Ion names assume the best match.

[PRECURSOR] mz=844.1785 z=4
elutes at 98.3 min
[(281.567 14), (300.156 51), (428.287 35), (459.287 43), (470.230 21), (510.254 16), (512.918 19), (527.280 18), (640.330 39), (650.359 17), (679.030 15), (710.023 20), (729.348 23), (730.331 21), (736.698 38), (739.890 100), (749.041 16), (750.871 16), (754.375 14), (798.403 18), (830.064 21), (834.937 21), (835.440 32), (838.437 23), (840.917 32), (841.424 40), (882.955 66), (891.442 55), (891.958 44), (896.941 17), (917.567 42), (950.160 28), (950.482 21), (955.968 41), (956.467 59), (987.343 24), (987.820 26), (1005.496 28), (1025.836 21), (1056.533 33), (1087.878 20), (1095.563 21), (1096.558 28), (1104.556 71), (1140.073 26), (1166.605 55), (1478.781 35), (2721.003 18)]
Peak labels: y4 at 428.287, y8 at 917.567, y8²⁺ at 459.287, y13 at 1478.781, y13²⁺ at 739.890, y15²⁺ +SD at 840.917, y16²⁺ +T at 891.442, y17²⁺ +E at 955.968, y18²⁺ +V at 1005.496, y20²⁺ +PT at 1104.556, y20³⁺ at 736.698, y21²⁺ +A at 1140.073, y27³⁺ at 987.820, b3 +IGE at 300.156, b5 +LN at 527.280, b10 at 1095.563, b11 +A at 1166.605, b5-NH3 at 510.254, b16-H2O²⁺ at 838.437, int PEDKVA at 640.330, y15²⁺ iso1 at 841.424, y17²⁺ iso1 at 956.467, b10 iso1 at 1096.558
Best hit: IGELNPEDKVAPTVETSDPYADDPVRHPALK (confidence 90%)
Modified residues: none | Matched intensity: 61% | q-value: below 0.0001 | Protein: Sulfite oxidase, mitochondrial (SUOX, P51687) | Position in protein: 157-187 | Species: Homo sapiens | Precursor neutral mass: 3372.685 Da | Residues whose order the peaks leave open: I1-E3, P6-V10, P12-T13, S17-D18, P19-D23, P24-H27, P28-K31

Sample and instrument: Organisms in this study: Homo sapiens and Mus musculus. Enzymatic digestion was performed using trypsin. Mass spectrometer used: Q Exactive.